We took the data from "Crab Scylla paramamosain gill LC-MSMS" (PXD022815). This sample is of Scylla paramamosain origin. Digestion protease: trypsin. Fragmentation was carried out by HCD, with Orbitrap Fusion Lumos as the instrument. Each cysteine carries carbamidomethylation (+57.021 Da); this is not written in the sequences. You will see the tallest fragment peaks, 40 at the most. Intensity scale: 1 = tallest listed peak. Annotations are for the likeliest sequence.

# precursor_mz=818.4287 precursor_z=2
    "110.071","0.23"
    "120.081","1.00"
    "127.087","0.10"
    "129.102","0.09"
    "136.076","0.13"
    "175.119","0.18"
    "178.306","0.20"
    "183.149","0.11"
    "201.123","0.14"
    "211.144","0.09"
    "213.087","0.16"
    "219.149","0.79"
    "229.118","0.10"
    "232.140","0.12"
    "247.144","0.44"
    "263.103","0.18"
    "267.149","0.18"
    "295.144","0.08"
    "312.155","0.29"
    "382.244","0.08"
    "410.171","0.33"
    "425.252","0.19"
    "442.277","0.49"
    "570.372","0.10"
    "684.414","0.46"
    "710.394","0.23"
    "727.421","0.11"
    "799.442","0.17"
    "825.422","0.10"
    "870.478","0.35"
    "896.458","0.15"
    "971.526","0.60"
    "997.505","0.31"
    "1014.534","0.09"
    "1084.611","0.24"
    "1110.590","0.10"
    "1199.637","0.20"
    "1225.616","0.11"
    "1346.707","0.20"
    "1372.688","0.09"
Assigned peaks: none
Likeliest peptide: unknown
Observed mass: 1634.843 Da